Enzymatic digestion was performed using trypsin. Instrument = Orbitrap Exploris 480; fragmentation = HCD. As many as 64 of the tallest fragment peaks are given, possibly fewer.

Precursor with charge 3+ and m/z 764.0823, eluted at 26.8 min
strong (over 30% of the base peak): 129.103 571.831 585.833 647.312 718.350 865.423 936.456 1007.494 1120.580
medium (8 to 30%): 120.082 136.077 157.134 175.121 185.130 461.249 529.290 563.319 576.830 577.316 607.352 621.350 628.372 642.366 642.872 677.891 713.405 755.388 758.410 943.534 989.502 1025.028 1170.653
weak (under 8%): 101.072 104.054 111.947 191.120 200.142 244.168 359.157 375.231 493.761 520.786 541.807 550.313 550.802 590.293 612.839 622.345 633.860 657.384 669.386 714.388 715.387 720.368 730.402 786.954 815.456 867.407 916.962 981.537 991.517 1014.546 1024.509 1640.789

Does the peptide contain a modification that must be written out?
No reportable modification.

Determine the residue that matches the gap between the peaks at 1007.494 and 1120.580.
Gap: 113.086 | Match: leucine or isoleucine (L/I) | Residue mass: 113.084

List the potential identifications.
1. ALKGSKTEQNLLAAFAGESQAR	99%

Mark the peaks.
y10	1007.494
y6	647.312
y7	718.350
y9	936.456
y8	865.423
y11	1120.580
b11++	585.833
a2	157.134
b12++ isotope	642.872
b11-NH3++	577.316
b10++	529.290
b13++	677.891
b12++	642.366
F immonium	120.082
precursor-NH3+++	758.410
b14++	713.405
y1	175.121
y4	461.249
b2	185.130
b11-H2O++	576.830
b11	1170.653
b9	943.534
y19++	989.502
b15++	786.954
b12-NH3++	633.860
b8	815.456
b7-NH3	669.386
y5	590.293
Q immonium	101.072
internal-TEQ	359.157

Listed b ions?
b2, b8, b9, b10, b11, b12, b13, b14 and b15.

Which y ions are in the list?
y1, y4, y5, y6, y7, y8, y9, y10, y11 and y19.